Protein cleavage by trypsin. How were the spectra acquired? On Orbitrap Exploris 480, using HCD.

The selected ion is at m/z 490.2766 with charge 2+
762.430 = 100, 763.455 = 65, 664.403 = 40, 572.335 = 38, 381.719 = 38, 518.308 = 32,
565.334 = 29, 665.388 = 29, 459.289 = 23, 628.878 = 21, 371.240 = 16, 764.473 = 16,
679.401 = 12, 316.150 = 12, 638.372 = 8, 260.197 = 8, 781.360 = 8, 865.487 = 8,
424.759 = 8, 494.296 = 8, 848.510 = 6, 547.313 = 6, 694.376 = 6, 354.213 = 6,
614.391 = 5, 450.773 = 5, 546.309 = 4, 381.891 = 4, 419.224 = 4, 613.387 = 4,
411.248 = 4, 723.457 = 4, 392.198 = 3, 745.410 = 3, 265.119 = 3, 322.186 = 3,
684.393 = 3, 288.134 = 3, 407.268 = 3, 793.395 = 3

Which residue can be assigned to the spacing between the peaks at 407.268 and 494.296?
A gap of 87.028 fits serine (S), residue mass 87.032.

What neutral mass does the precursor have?
A neutral mass of 978.539 Da follows from (m/z − 1.00728) × 2.

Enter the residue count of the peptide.
Peptide length = 9 residues.

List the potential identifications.
SEVVASFLK (prob. 99%)

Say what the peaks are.
y2 at 260.197, b3 at 316.150, y3 at 407.268, y4 at 494.296, y5 at 565.334, y6 at 664.403

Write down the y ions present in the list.
y2, y3, y4, y5 and y6.